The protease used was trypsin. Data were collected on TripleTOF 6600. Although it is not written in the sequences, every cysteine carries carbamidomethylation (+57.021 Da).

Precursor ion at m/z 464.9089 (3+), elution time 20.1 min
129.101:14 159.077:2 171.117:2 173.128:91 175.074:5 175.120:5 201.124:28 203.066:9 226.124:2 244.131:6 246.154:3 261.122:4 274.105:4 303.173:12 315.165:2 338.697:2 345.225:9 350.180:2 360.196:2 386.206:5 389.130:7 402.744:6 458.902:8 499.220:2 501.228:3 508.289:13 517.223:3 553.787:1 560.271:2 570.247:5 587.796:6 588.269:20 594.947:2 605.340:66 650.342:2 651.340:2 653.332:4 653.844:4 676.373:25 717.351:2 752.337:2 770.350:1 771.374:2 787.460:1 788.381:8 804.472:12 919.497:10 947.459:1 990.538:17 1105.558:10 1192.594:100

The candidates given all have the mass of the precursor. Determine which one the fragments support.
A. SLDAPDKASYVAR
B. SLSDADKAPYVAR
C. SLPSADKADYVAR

Best fit: B
Matched b and y ion counts: 7 for A, 18 for B and 7 for C.

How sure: 0.99
Peaks accounted for:
173.128 a2
175.120 y1
201.124 b2
203.066 SD internal
244.131 DK internal
246.154 y2
261.122 PY internal
274.105 SDA internal
303.173 y5^2+
315.165 ADK internal
338.697 y6^2+
345.225 y3
386.206 ADKA internal
389.130 SDAD internal
402.744 y7^2+
458.902 p-H2O^3+
508.289 y4
587.796 y11-H2O^2+
605.340 y5
653.332 y12^2+
676.373 y6
717.351 b7
787.460 y7-NH3
788.381 b8
804.472 y7
919.497 y8
990.538 y9
1105.558 y10
1192.594 y11